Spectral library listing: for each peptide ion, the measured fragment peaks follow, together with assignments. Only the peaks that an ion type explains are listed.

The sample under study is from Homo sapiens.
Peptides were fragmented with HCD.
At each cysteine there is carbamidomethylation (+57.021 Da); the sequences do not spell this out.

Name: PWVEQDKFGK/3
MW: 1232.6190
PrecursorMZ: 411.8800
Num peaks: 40
120.080 16 imm F
129.102 79 y1-H2O+
130.086 24 y1-NH3+
147.112 20 y1+
159.091 63 imm W
187.107 5 y2-NH3+
204.134 38 y2+
231.638 6 y4-NH3++
240.097 10 int. EQ-H2O
244.092 5 int. QD
244.128 13 int. DK
256.143 73 a2+
258.107 4 int. EQ
258.159 73 int. WV-CO
284.138 100 b2+
286.153 18 int. WV
333.190 5 y3-H2O+
351.201 62 y3+
352.688 6 y6-H2O++
353.180 9 y6-NH3++
383.206 33 b3+
391.194 5 int. DKF
415.196 7 int. WVE
417.209 28 y7-H2O++
426.214 4 y7++
461.286 9 y4-H2O+
475.749 14 y8++
479.296 28 y4+
512.249 18 b4+
560.276 10 y9-NH3++
568.789 6 y9++
576.313 8 y5-H2O+
594.324 25 y5+
704.372 10 y6-H2O+
705.356 26 y6-NH3+
722.381 18 y6+
833.411 21 y7-H2O+
851.422 41 y7+
933.461 4 y8-NH3+
950.488 14 y8+
Estimated confidence: high, 99%

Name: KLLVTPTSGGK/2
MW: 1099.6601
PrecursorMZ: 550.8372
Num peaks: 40
84.081 71 imm K-NH3
86.097 29 imm L/I
87.056 2 int. GG-CO
101.108 8 a1+
115.050 1 int. GG
129.102 100 y1-H2O+
130.086 6 y1-NH3+
147.113 9 y1+
171.113 2 int. TP-CO
185.164 3 int. LV-CO
199.108 1 int. TP
199.181 2 int. LL-CO
201.123 2 int. VT
204.134 2 y2+
213.160 2 int. LV
214.192 2 a2+
224.175 5 b2-H2O+
225.159 5 b2-NH3+
227.175 3 int. LL
242.186 8 b2+
261.155 3 y3+
327.277 1 a3+
337.260 5 b3-H2O+
338.247 2 b3-NH3+
348.188 5 y4+
355.270 5 b3+
426.343 3 a4+
449.237 2 y5+
454.340 4 b4+
528.281 3 y6-H2O+
546.289 27 y6+
555.391 2 b5+
629.329 3 y7-H2O+
647.335 25 y7+
728.402 2 y8-H2O+
746.405 21 y8+
841.483 2 y9-H2O+
859.487 38 y9+
954.564 1 b10+
972.571 15 y10+
Estimated confidence: high, 99%

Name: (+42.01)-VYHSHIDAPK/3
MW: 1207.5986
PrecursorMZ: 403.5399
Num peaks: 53
129.102 29 y1-H2O+
130.087 13 y1-NH3+
136.076 100 imm Y
141.103 3 int. AP-CO
147.113 21 y1+
169.098 5 int. AP
197.104 7 int. HS-CO
201.124 2 int. ID-CO
207.088 2 int. HS-H2O
225.099 21 int. HS
226.155 11 y2-H2O+
229.119 6 int. ID
244.166 68 y2+
273.135 6 int. YH-CO
287.140 8 b2-H2O+
301.130 10 int. YH
302.159 5 y8+++
315.203 19 y3+
324.648 2 b5-H2O++
333.654 7 b5++
338.182 3 int. SHI
340.690 3 y6++
344.147 4 int. HSH-H2O
356.514 2 y9+++
362.157 5 int. HSH
366.177 6 int. HID
384.206 5 y7++
388.163 3 int. YHS
390.196 2 b6++
412.219 3 y4-H2O+
414.214 3 a3+
430.230 22 y4+
437.215 4 int. HIDA
438.704 11 b7-H2O++
442.208 17 b3+
443.729 5 y8-H2O++
447.709 53 b7++
452.736 13 y8++
453.210 12 int. SHID
475.241 2 int. HSHI
483.229 6 b8++
501.244 4 a4+
511.231 10 b4-H2O+
525.221 2 int. YHSH
529.241 18 b4+
543.315 10 y5+
638.304 9 a5+
648.291 11 b5-H2O+
666.300 18 b5+
680.374 5 y6+
767.406 8 y7+
894.412 8 b7+
965.444 2 b8+
Estimated confidence: high, 99%

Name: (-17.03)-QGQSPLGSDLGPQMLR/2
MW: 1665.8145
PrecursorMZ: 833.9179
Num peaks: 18
175.119 12 y1+
216.098 8 int. QS
258.145 11 int. LGS
288.205 11 y2+
297.120 9 b3+
366.141 60 b4-H2O+
384.151 16 b4+
463.197 35 b5-H2O+
594.299 9 b6+
642.345 82 y12++
644.351 16 y5+
701.385 67 y6+
740.896 12 y14-H2O++
814.461 18 y7+
929.484 14 y8+
966.469 11 b10+
1016.517 15 y9+
1073.549 100 y10+
Estimated confidence: high, 99%